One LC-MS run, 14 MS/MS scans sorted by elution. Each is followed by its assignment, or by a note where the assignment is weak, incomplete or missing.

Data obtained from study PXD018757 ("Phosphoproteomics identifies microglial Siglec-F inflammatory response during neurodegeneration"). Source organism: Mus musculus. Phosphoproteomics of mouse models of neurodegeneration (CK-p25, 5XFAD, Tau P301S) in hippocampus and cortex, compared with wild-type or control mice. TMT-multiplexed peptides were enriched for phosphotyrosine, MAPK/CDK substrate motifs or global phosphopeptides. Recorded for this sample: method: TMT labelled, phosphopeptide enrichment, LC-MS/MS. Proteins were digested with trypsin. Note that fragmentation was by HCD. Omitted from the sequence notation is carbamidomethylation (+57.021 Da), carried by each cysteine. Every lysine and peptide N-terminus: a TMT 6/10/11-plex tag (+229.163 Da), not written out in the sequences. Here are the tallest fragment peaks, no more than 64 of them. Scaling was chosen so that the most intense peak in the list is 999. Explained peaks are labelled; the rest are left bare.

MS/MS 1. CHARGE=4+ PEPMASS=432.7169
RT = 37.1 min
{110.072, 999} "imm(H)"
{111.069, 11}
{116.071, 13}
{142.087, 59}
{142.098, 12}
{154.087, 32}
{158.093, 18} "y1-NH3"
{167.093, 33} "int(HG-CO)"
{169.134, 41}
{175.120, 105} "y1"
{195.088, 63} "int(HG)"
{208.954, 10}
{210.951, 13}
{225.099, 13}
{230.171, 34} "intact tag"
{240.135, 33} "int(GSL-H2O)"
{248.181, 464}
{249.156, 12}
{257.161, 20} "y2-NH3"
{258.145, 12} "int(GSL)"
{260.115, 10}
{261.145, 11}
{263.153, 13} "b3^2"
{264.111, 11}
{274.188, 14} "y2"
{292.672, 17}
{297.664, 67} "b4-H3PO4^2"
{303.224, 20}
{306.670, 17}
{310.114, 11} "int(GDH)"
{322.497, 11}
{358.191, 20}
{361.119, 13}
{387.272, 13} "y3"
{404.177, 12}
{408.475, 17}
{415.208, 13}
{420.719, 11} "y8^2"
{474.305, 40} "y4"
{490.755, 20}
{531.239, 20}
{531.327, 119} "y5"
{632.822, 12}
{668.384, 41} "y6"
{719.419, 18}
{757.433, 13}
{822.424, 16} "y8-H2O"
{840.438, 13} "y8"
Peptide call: HGTS[Phospho]PVGDHGSLVR (confidence 95%)

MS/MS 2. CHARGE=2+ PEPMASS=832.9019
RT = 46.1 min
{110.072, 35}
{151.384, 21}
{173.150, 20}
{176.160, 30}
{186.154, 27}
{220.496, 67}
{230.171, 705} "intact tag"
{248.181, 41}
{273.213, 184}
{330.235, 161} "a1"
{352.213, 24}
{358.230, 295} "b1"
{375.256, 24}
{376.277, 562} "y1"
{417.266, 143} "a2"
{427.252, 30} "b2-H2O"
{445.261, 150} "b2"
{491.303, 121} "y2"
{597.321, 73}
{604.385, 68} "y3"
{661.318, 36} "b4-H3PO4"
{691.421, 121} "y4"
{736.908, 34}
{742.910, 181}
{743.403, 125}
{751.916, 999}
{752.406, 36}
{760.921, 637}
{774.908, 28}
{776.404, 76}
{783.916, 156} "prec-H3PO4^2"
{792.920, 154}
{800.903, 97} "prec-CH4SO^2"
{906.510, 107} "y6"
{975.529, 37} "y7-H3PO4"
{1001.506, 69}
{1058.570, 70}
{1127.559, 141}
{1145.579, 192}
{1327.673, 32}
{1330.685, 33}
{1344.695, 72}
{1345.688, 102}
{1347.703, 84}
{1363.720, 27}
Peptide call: QSM[Oxidation]S[Phospho]SQSLDK (confidence 95%)

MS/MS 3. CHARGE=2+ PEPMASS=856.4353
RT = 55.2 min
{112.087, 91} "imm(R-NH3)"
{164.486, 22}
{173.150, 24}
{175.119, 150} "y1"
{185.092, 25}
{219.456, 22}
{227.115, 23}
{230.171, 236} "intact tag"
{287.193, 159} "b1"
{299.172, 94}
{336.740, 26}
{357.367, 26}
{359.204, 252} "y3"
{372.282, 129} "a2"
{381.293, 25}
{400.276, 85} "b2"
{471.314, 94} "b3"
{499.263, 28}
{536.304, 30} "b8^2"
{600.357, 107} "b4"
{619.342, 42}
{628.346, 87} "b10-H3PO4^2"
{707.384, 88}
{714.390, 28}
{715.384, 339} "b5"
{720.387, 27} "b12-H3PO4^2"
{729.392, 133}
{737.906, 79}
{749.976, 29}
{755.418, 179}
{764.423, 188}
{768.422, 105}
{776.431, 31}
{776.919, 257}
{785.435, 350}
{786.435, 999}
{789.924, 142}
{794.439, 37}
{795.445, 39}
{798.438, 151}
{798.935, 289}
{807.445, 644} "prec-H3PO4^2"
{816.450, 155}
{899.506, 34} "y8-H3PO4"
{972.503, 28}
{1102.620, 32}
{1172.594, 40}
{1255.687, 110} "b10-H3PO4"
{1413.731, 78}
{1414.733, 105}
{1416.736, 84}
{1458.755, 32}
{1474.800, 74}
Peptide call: GLAEDVTRTT[Phospho]PSR (confidence 85%); else GLAEDVTRT[Phospho]TPSR (confidence 10%)
The doubt is over which residue is modified.

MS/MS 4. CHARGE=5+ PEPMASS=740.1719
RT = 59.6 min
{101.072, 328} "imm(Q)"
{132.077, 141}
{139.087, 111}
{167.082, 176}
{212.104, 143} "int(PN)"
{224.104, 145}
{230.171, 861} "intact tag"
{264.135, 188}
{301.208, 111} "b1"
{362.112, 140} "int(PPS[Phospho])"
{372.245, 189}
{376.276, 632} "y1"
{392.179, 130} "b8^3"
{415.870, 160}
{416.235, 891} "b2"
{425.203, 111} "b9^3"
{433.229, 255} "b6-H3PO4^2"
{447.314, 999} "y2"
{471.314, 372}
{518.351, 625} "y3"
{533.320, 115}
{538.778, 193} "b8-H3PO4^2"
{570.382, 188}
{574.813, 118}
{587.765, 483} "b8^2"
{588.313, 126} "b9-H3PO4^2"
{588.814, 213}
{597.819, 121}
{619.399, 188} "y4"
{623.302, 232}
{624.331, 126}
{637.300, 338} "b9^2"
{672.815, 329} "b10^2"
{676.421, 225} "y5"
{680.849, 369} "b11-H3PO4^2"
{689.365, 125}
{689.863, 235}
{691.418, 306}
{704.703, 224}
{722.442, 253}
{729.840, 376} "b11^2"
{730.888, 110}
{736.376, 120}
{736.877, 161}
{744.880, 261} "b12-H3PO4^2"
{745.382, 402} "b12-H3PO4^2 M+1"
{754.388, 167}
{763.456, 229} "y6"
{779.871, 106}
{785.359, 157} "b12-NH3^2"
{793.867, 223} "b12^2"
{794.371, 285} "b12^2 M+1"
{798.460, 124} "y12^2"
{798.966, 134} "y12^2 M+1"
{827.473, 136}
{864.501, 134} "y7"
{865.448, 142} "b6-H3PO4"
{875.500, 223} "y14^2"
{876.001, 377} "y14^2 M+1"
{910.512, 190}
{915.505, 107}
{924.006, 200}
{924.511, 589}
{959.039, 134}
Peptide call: ADHRSS[Phospho]PNVANQPPS[Phospho]PGGKGPYTSGTAAK (confidence 85%); else ADHRS[Phospho]SPNVANQPPS[Phospho]PGGKGPYTSGTAAK (confidence 10%)
The doubt is over which residue is modified.

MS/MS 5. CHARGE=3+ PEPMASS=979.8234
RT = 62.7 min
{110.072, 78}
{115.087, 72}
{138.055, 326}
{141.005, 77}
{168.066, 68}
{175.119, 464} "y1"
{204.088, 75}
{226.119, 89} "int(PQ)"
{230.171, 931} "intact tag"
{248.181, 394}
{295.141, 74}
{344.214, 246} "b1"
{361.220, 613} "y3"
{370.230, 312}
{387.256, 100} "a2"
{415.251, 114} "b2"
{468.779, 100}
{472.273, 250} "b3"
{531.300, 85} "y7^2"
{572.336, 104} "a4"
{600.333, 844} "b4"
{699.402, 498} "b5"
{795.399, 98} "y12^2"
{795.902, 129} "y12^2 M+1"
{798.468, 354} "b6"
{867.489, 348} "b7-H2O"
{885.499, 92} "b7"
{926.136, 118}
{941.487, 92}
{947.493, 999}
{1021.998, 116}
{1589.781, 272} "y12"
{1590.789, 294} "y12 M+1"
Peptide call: NAGQVVSPQS[Phospho]APACAENKNDVSR (confidence 75%); else NAGQVVS[Phospho]PQSAPACAENKNDVSR (confidence 20%)
The doubt is over which residue is modified.

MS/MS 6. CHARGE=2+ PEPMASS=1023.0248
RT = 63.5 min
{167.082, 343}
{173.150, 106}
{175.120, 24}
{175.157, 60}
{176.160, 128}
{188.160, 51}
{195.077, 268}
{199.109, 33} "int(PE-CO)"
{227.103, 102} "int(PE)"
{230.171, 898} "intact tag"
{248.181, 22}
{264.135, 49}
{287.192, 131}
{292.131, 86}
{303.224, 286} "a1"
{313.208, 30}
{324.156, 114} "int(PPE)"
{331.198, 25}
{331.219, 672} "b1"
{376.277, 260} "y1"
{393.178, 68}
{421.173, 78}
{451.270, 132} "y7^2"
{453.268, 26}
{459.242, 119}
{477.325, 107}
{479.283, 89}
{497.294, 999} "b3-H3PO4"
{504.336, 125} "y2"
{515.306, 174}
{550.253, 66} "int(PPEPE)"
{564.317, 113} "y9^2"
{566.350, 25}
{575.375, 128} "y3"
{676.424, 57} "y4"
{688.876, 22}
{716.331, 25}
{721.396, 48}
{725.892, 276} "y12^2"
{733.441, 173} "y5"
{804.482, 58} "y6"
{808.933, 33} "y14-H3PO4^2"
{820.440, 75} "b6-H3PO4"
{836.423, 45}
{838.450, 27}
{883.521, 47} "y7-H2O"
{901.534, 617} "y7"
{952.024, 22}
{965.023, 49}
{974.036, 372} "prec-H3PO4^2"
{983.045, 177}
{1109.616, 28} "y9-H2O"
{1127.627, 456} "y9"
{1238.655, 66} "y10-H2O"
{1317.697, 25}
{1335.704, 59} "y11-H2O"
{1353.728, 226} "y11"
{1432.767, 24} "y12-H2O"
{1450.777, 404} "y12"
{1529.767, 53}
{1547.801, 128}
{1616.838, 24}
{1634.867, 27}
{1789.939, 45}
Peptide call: TPS[Phospho]PPEPEPAGTAQK (confidence 99%)

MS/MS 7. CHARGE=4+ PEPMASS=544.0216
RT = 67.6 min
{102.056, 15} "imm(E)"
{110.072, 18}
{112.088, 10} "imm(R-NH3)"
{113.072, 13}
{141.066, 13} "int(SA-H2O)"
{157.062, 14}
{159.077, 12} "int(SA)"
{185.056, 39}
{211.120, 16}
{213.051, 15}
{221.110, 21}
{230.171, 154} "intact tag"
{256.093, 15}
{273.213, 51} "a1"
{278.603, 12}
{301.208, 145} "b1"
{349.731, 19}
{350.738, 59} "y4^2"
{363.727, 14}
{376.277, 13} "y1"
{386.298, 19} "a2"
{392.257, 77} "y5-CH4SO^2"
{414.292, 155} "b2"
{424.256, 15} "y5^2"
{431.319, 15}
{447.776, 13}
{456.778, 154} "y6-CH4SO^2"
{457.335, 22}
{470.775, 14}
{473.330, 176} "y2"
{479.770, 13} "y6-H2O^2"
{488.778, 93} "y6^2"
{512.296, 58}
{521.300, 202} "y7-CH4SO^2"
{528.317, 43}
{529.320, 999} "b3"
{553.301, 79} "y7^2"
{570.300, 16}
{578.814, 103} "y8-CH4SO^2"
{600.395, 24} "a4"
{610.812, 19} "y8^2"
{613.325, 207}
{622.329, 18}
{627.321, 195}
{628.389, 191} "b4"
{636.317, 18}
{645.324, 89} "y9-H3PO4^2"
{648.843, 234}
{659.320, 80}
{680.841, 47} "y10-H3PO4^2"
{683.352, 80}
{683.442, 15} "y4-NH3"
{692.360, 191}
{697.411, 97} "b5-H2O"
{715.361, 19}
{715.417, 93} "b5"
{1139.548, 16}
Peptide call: ALDVSAS[Phospho]DEEM[Oxidation]ARPK (confidence 99%)

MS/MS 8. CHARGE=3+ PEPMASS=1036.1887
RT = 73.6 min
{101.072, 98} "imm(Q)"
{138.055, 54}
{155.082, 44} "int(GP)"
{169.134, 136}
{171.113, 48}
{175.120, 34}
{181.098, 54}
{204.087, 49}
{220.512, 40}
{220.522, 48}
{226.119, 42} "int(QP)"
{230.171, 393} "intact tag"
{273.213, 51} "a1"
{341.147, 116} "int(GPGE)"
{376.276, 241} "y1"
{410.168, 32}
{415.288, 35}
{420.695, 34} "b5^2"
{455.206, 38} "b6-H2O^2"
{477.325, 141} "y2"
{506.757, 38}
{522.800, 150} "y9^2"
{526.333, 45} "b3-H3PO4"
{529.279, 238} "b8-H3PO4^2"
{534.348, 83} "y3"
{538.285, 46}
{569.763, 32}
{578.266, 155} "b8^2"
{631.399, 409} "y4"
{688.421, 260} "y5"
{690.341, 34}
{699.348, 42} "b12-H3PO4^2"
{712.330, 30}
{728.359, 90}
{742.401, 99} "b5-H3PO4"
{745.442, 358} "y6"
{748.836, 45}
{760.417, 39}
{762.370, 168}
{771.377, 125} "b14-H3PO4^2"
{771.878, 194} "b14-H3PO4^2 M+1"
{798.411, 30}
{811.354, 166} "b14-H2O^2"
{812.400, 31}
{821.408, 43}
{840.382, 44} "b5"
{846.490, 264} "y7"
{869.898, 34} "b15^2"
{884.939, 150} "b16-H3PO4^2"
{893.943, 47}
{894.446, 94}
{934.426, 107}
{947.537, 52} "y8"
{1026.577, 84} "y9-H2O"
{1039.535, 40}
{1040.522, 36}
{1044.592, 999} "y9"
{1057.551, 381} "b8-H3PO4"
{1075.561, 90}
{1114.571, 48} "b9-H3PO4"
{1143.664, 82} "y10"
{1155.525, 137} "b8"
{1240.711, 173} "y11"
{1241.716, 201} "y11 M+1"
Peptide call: ARS[Phospho]TDSLDGPGEGSVQPVPTTGGPGTK (confidence 80%); else ARST[Phospho]DSLDGPGEGSVQPVPTTGGPGTK (confidence 10%); else ARSTDS[Phospho]LDGPGEGSVQPVPTTGGPGTK (confidence 10%)
The doubt is over which residue is modified.

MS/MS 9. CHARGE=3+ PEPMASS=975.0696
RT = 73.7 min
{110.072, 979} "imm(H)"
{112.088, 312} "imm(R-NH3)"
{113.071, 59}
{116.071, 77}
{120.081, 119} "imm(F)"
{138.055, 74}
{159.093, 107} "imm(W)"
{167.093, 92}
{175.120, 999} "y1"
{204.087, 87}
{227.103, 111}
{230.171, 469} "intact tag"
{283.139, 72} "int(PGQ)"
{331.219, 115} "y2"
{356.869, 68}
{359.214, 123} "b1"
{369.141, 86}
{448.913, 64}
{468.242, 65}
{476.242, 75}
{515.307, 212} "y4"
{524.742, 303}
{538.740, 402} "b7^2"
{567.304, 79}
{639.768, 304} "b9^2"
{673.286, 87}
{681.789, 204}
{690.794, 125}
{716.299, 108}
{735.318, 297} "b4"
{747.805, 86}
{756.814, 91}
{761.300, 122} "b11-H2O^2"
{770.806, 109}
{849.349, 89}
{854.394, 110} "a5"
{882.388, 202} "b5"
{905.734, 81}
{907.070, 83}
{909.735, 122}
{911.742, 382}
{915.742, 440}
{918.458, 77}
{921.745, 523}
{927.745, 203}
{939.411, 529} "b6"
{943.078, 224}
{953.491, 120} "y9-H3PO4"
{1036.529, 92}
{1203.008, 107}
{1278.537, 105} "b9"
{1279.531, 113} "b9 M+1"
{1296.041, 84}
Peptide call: ECSEFGHSDTCWM[Oxidation]PGQSS[Phospho]PSRR (confidence 55%); else ECSEFGHSDTCWM[Oxidation]PGQS[Phospho]SPSRR (confidence 25%); else ECSEFGHSDT[Phospho]CWM[Oxidation]PGQSSPSRR (confidence 5%)
The doubt is over which residue is modified.

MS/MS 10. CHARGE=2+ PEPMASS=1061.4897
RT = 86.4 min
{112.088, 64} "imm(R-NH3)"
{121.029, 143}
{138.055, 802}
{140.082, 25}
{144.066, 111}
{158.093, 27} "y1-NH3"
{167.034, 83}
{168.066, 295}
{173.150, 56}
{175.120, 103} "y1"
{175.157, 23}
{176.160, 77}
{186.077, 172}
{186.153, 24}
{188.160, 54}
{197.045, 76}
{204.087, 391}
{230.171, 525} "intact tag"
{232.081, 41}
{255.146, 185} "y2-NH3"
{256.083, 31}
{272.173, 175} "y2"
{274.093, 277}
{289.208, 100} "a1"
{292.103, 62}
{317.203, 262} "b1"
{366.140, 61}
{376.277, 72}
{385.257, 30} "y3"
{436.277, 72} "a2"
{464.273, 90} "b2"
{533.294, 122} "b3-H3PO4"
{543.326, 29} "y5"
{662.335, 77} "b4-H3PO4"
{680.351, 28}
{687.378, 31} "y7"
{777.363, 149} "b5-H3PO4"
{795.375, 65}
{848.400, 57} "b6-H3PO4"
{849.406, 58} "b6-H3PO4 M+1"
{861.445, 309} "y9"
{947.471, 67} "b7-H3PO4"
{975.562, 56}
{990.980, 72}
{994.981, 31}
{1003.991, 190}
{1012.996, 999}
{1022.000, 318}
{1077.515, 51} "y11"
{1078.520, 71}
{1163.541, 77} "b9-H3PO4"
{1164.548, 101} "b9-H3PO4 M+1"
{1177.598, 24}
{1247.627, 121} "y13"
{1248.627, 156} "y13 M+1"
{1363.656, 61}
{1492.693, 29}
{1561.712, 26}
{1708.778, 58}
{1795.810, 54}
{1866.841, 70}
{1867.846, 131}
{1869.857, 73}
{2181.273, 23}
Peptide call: SFS[Phospho]EDAVTDSSGSGTLPR (confidence 99%)

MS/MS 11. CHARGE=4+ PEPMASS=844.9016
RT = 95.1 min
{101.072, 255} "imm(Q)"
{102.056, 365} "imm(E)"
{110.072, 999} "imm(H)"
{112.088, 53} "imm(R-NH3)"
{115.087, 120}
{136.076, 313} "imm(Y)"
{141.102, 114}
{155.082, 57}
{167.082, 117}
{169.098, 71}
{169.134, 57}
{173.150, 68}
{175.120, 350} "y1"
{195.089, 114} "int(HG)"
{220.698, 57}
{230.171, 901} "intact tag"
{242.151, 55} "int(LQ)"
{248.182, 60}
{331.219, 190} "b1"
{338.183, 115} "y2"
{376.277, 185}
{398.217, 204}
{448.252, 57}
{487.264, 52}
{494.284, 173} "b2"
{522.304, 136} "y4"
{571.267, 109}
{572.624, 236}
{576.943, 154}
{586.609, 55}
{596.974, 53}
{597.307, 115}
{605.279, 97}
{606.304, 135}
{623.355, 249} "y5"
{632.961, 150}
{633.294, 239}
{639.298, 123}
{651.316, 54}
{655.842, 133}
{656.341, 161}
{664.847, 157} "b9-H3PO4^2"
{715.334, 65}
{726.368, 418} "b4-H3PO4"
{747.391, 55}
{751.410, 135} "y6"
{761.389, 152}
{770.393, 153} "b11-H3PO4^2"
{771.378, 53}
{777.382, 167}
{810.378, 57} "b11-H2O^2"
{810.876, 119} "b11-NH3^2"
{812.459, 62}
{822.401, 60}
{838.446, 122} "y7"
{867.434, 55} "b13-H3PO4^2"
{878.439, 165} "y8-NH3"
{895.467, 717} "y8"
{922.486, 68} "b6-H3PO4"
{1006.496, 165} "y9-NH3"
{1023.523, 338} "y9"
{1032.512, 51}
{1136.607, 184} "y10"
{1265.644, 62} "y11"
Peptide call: TYYS[Phospho]PVYRSPNHGT[Phospho]VELQGSQTALYR (confidence 65%); else TYYS[Phospho]PVYRS[Phospho]PNHGTVELQGSQTALYR (confidence 25%)
The doubt is over which residue is modified.

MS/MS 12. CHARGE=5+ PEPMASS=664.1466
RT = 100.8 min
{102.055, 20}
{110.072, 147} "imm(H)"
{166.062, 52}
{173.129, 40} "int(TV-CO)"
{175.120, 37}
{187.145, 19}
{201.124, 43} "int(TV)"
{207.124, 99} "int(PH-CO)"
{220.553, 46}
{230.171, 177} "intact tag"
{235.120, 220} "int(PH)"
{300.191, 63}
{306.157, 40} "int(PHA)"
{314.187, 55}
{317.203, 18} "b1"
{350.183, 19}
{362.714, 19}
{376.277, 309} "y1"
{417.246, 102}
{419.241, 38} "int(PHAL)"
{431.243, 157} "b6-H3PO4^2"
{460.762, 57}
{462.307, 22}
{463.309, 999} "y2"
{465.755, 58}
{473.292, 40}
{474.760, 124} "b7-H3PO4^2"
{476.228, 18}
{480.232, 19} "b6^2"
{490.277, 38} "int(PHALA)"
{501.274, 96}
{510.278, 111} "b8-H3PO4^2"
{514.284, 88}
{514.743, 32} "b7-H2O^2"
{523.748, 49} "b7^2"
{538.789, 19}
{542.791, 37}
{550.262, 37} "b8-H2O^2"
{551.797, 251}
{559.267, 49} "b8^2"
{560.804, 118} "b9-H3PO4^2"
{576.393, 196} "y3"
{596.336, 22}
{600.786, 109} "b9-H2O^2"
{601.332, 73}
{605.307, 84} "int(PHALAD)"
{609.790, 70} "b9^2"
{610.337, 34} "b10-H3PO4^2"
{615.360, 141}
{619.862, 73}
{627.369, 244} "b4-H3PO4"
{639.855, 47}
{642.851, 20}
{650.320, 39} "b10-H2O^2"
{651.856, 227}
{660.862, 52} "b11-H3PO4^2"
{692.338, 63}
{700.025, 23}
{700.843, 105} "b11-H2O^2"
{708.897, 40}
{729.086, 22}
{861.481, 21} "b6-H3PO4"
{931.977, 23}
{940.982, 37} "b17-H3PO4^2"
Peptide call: SQS[Phospho]LPHSATVTLSGTSDPHALADSALSK (confidence 90%); else S[Phospho]QSLPHSATVTLSGTSDPHALADSALSK (confidence 5%)
The doubt is over which residue is modified.

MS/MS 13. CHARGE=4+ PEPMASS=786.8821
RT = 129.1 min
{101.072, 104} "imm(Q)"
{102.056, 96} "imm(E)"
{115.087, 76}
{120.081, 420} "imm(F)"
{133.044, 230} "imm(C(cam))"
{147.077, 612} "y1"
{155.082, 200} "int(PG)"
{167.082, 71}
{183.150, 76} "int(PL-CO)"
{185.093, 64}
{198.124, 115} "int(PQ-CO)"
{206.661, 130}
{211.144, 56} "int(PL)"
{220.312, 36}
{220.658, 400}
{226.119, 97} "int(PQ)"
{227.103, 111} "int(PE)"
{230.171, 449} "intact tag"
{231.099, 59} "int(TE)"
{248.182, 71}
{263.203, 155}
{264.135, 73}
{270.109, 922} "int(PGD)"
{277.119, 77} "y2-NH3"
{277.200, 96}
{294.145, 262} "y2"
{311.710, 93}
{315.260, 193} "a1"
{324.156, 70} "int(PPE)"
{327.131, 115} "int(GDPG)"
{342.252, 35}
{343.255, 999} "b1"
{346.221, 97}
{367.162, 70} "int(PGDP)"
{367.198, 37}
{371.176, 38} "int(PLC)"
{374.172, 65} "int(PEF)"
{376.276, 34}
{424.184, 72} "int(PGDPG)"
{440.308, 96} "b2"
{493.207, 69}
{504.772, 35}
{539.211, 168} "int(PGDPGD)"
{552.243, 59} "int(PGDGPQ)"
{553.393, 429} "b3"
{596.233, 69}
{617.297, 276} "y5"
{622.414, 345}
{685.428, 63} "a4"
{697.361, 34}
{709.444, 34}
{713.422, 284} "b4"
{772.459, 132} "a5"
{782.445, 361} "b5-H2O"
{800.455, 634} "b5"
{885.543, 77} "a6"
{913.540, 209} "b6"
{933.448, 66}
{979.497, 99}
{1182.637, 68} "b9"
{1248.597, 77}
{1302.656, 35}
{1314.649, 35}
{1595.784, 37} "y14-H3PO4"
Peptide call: LPLCSLPGDPGDGPQTELQRS[Phospho]PPEFQ (confidence 85%); else LPLCSLPGDPGDGPQT[Phospho]ELQRSPPEFQ (confidence 5%)
The doubt is over which residue is modified.

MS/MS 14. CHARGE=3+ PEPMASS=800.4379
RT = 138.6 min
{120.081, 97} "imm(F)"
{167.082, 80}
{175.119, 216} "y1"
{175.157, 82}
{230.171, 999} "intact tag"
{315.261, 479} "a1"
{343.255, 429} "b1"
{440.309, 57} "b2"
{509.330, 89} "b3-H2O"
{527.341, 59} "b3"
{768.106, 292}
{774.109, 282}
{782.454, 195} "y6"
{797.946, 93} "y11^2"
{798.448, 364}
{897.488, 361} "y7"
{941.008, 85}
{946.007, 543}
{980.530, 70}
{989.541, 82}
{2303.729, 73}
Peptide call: LPSPT[Phospho]PENKDLFFVTR (confidence 70%); else LPS[Phospho]PTPENKDLFFVTR (confidence 15%)
The doubt is over which residue is modified.